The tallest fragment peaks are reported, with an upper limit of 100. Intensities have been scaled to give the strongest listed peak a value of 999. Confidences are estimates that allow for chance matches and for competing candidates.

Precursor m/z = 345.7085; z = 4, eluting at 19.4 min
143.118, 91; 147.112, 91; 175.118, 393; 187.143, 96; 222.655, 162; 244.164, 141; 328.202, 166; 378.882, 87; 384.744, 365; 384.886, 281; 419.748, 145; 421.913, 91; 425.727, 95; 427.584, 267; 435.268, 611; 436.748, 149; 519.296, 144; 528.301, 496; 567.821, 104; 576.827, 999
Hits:
1. VKPGQ[+0.9840]TIQVRPR, 95%
Chemical formula: C60H106N20O17 | Theoretical neutral mass: 1378.8045 Da | Precursor mass error: +0.3 ppm | Share of listed intensity explained: 77% | Bonds covered: 7 of 11 | Precursor neutral mass: 1378.805 Da
Annotation:
  175.118 y1
  328.202 y5^2
  384.744 y6^2
  435.268 y7^2
  528.301 y9^2
  576.827 y10^2
  384.886 y10^3
  427.584 y11^3
  519.296 y9-18^2
  567.821 y10-18^2

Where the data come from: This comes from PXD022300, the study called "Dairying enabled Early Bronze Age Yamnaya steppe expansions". Sample details: organism: Homo sapiens; material: dental calculus (ancient). Enzyme: trypsin. Acquisition was done on Q Exactive HF.